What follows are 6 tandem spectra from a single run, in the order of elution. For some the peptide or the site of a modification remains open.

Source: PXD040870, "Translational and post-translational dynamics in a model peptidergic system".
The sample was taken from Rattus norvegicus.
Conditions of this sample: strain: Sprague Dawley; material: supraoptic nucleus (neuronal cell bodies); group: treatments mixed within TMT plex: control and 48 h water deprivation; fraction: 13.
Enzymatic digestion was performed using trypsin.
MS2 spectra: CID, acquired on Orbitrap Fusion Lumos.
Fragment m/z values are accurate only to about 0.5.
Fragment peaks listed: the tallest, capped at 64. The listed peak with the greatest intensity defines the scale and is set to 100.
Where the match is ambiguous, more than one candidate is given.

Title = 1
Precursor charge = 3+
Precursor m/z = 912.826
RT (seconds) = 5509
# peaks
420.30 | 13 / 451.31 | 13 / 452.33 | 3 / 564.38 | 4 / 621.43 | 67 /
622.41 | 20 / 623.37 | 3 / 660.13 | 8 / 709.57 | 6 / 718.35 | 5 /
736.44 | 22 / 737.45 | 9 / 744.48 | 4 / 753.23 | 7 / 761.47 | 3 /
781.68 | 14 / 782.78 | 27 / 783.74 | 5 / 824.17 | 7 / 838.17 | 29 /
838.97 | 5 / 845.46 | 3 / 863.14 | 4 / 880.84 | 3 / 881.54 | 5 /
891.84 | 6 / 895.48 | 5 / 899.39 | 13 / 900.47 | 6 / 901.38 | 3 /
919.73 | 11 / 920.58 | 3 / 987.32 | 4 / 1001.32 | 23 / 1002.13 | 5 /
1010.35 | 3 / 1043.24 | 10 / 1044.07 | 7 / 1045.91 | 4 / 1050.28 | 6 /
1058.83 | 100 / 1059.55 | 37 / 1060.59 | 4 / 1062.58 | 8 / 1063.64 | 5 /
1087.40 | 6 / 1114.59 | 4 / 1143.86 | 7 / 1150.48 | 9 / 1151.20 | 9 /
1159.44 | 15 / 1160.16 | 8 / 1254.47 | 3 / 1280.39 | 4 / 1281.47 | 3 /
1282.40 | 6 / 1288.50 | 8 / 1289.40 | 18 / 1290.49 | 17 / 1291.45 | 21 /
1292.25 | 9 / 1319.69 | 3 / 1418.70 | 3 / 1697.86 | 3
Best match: (tmtpro)-DQGRPFQGQVSGLYYN(deam)GLK(tmtpro) - confident, 99%
Bonds covered: 11 of 18
Identified fragments: b16²⁺ = 1058.83, y3 = 621.43, b13²⁺ = 838.17, b15²⁺ = 1001.32, y4 = 736.44, y3 isotope = 622.41, y18²⁺ = 1159.44, b12²⁺ = 781.68, y5 = 899.39, y1 = 451.31, b1 = 420.30, b14²⁺ = 919.73, y4 isotope = 737.45, b9²⁺ or y9²⁺ = 660.13, y6 = 1062.58, b10²⁺ = 709.57, y5 isotope = 900.47, y4-H2O = 718.35, y5-H2O = 881.54, y6 isotope = 1063.64, y2 = 564.38, y9 = 1319.69, y1 isotope = 452.33, b4 = 761.47, y10 = 1418.70

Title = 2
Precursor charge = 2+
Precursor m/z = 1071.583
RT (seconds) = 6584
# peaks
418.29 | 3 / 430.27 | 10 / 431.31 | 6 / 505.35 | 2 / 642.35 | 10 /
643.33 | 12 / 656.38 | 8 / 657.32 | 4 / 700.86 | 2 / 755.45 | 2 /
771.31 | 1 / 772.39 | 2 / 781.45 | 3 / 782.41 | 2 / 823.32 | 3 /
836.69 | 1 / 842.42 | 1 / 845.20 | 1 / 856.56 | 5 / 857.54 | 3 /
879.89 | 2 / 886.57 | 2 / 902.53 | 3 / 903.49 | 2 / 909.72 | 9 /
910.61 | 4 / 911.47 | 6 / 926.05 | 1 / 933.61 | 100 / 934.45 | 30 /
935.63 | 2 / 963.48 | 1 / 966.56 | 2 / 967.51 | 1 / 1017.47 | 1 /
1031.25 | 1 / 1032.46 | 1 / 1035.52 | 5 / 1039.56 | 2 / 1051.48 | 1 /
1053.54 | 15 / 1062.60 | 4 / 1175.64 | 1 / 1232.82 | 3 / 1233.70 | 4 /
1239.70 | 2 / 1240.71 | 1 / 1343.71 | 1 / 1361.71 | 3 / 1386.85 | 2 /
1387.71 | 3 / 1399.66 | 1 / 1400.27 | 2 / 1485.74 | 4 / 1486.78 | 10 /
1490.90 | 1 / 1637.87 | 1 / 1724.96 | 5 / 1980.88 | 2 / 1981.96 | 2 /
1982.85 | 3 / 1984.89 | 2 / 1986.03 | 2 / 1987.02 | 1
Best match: (tmtpro)-LSFEQ(deam)GGSEFVPVVVSR - tentative, 55% or (tmtpro)-LSFEQGGSEFVPVVVSR selected as M+1 - doubtful, 35%
From protein: Intraflagellar transport protein 122 homolog (Ift122, A0ABK0LHF1)
Identified fragments (best match): b11 = 1486.78, y6 = 656.38, y16 = 1724.96, y6 isotope = 657.32, precursor-H2O²⁺ = 1062.60, b4 = 781.45, b1 = 418.29, y13 = 1361.71, b10 = 1387.71, y8 = 902.53, y12 = 1232.82, y7 = 755.45, y8 isotope = 903.49, b2 = 505.35, y13-H2O = 1343.71

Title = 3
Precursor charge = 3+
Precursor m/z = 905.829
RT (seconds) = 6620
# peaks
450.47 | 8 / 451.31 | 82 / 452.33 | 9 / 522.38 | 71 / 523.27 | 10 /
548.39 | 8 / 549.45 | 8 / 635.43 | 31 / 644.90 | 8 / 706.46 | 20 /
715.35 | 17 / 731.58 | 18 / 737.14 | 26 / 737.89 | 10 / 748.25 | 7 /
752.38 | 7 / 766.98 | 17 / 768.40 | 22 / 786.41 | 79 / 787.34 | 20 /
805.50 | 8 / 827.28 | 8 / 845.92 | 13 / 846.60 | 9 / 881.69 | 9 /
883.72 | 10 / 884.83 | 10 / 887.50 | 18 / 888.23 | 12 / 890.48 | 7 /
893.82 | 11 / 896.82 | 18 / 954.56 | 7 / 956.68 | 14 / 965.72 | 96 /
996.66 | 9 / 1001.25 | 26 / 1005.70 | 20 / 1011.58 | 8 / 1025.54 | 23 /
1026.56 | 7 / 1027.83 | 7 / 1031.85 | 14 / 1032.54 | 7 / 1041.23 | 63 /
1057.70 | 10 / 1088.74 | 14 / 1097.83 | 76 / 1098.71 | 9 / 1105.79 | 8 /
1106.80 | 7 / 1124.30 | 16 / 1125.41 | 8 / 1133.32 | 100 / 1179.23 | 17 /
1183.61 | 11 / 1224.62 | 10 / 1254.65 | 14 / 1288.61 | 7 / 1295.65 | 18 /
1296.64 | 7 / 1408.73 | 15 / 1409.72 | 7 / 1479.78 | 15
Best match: ETELELAPAAGTAPLSETEVALAK(tmtpro) - confident, 99%
Bonds covered: 12 of 23 | From protein: Microtubule-associated protein 4 (Map4, Q5M7W5)
Identified fragments: b23²⁺ = 1133.32, y17²⁺ = 965.72, y1 = 451.31, b7 = 786.41, b22²⁺ = 1097.83, y2 = 522.38, b21²⁺ = 1041.23, y3 = 635.43, y18²⁺ = 1001.25, b10 = 1025.54, b7-H2O = 768.40, y4 = 706.46, b7 isotope = 787.34, b20²⁺ = 1005.70, y11²⁺ = 731.58, b6 = 715.35, y12²⁺ = 766.98, b23-H2O²⁺ = 1124.30, b13 = 1254.65, b22-H2O²⁺ = 1088.74, y14²⁺ = 845.92, b12 = 1183.61, y19²⁺ = 1057.70, y2 isotope = 523.27, y15²⁺ = 881.69, b20-H2O²⁺ = 996.66, y1 isotope = 452.33, y5 = 805.50, b10 isotope = 1026.56, b9 = 954.56

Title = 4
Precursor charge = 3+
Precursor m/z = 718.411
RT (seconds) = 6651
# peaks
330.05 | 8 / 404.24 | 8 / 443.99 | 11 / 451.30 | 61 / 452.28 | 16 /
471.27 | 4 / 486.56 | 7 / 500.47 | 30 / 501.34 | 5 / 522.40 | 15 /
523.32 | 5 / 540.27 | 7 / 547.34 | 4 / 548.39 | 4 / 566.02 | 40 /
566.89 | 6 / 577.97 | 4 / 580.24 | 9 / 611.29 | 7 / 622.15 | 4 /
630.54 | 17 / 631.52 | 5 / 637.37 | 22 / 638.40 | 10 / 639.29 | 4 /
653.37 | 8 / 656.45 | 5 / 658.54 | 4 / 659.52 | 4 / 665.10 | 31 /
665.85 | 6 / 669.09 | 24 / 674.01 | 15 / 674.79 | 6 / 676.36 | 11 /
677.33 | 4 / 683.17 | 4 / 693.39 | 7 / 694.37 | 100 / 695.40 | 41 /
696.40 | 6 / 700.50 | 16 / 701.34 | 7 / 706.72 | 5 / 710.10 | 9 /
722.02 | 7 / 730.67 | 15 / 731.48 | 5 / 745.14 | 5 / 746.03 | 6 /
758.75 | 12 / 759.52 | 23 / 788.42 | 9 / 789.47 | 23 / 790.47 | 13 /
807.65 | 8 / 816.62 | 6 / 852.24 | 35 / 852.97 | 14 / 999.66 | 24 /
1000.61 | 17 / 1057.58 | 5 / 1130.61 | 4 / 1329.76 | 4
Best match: (tmtpro)-VLASNPIMESIGN(deam)AK(tmtpro) - confident, 98%
Bonds covered: 10 of 14 | From protein: Unconventional myosin-Va (Myo5a, Q9QYF3)
Identified fragments: y4 = 694.37, y1 = 451.30, y4 isotope = 695.40, b8²⁺ = 566.02, b14²⁺ = 852.24, b10-H2O²⁺ = 665.10, b7²⁺ = 500.47, b7 = 999.66, b5 = 789.47, y3 = 637.37, b9²⁺ = 630.54, b7 isotope = 1000.61, y1 isotope = 452.28, y2 = 522.40, b10²⁺ or y10-H2O²⁺ = 674.01, b11²⁺ = 730.67, b12²⁺ = 758.75, b6²⁺ = 443.99, y4-H2O = 676.36, y3 isotope = 638.40, b13-H2O²⁺ or y5 = 807.65, b1 = 404.24, b13²⁺ = 816.62, y2 isotope = 523.32, b8 = 1130.61, y8²⁺ = 577.97

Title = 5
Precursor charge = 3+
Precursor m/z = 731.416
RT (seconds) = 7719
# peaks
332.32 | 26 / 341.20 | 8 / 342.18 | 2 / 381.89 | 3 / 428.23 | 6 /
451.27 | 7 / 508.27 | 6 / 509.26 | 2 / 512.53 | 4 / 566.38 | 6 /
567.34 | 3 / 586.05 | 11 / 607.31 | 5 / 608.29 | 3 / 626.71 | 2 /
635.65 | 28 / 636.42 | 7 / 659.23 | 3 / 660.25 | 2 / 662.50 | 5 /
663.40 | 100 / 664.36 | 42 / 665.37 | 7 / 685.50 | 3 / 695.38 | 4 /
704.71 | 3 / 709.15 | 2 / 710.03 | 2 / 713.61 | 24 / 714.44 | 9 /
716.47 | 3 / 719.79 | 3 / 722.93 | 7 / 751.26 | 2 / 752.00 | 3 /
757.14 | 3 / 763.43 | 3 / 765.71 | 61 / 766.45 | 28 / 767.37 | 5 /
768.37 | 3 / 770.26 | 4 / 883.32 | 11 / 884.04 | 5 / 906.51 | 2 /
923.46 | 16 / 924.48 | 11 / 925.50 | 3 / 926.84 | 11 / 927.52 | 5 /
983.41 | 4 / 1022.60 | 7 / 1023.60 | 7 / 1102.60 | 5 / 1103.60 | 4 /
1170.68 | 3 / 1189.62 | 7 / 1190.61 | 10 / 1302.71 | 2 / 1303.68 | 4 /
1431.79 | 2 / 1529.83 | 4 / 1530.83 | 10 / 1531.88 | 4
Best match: NLISPELGVVFFNVPDK(tmtpro) - confident, 99%
Bonds covered: 9 of 16
Identified fragments: y3 = 663.40, b14²⁺ = 765.71, y3 isotope = 664.36, y8²⁺ = 635.65, y3²⁺ = 332.32, y10²⁺ = 713.61, b9 = 923.46, b9 isotope = 924.48, y14²⁺ = 926.84, y7²⁺ = 586.05, y13²⁺ = 883.32, b3 = 341.20, b10 = 1022.60, y1 = 451.27, y2 = 566.38, b5-NH3 = 508.27, b4 = 428.23, b14 = 1529.83, y4²⁺ = 381.89, y7 = 1170.68, y2 isotope = 567.34, b9-NH3 = 906.51, b5-NH3 isotope = 509.26

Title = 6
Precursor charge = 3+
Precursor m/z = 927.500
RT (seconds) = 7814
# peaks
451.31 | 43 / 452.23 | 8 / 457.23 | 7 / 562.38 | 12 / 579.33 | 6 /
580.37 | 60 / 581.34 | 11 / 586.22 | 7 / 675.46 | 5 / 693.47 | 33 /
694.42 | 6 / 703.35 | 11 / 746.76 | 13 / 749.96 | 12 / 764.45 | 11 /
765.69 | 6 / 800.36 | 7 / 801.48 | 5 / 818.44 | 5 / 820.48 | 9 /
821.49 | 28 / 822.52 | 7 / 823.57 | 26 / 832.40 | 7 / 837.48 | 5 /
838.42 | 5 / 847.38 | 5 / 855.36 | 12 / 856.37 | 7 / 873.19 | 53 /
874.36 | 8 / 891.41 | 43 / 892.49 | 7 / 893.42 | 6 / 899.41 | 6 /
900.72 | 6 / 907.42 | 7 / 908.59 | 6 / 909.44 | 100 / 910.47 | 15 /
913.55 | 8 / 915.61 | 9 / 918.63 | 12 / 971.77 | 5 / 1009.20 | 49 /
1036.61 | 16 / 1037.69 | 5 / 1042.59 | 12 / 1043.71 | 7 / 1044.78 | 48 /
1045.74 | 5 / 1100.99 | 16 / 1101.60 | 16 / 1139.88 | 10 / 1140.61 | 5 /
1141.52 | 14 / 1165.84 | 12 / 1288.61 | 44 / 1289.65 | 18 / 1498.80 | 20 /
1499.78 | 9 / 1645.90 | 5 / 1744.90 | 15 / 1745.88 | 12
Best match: (tmtpro)-LGVEN(deam)C(cam)YFPIFVSQGALEK(tmtpro) - fairly confident, 95%
Bonds covered: 12 of 18
Identified fragments: y2 = 580.37, b12²⁺ = 873.19, b15²⁺ = 1009.20, b16²⁺ = 1044.78, b8 = 1288.61, y1 = 451.31, y3 = 693.47, y5 = 821.49, b11²⁺ = 823.57, b10 = 1498.80, b8 isotope = 1289.65, b17²⁺ = 1100.99, y7 = 1036.61, b12 = 1744.90, b7 = 1141.52, y11²⁺ = 746.76, b10²⁺ = 749.96, b18²⁺ = 1165.84, b12 isotope = 1745.88, y2-H2O = 562.38, b4 = 703.35, y2 isotope = 581.34, y4 = 764.45, y12²⁺ = 820.48, b10 isotope = 1499.78, y1 isotope = 452.23, b2-H2O = 457.23, b5-H2O = 800.36, b13-H2O²⁺ = 907.42, y5 isotope = 822.52, y3 isotope = 694.42, b5 = 818.44, y7 isotope = 1037.69, b11 = 1645.90